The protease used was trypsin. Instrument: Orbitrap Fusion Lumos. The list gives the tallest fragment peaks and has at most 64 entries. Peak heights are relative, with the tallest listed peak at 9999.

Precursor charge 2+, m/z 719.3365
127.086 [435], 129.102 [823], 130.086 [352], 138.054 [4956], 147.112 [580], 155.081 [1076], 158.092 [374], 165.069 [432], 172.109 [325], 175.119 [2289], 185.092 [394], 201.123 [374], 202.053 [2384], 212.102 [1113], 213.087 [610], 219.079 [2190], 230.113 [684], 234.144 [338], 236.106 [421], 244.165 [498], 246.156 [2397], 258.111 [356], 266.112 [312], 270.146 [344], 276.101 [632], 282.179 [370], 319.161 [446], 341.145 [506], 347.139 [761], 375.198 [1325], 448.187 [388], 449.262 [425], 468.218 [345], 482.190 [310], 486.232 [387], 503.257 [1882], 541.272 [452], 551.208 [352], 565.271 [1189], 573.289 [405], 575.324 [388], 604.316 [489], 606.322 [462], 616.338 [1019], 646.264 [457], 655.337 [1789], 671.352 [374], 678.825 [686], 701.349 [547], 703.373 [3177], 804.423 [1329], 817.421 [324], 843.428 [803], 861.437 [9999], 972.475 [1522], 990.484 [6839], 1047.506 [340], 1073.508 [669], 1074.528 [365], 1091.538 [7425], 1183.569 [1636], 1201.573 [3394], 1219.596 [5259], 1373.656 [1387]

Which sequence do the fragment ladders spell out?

The precursor m/z of 719.3365 at charge 2+ translates to a neutral mass of 1436.658 Da.

y series | from C-terminus | start H2O + H+ (19.018):
y1 175.119: +156.101 = R
y2 246.156: +71.037 = A
y3 375.198: +129.042 = E
y4 503.257: +128.059 = Q
y5 616.338: +113.081 = L/I
y6 703.373: +87.035 = S
y7 804.423: +101.050 = T
y8 861.437: +57.014 = G
y9 990.484: +129.047 = E
y10 1091.538: +101.054 = T
y11 1219.596: +128.058 = Q
Last y -> MH+ (whole peptide): 218.07 = perhaps A + M(+15.99), or M + S (order unknown)

For the b series, read from the N-terminus and start from a proton (1.007):
b2 219.079: +218.072 = perhaps A + M(+15.99), or M + S (order unknown)
b3 347.139: +128.060 = Q
b4 448.187: +101.048 = T

These singly charged ions give only part of the sequence: [gap 218.072]QTEGTSLQEAR. Leu and Ile weigh the same, so both are written L.

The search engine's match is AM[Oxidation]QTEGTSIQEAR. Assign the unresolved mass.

218.072 = AM[Oxidation] (calculated 218.073)
The whole peptide comes to 1436.657 Da, against 1436.658 measured.

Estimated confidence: secure
Labelled peaks:
861.437: y8
1091.538: y10
990.484: y9
1219.596: y11
1201.573: y11-18
703.373: y6
246.156: y2
175.119: y1
219.079: b2
503.257: y4
972.475: y9-18
804.423: y7
375.198: y3
212.102: internal QT-18
155.081: b2-64
616.338: y5
843.428: y8-18
347.139: b3
230.113: internal QT
276.101: internal M[Oxidation]Q
448.187: b4
486.232: y4-17
201.123: internal SI
158.092: y1-17
258.111: internal QE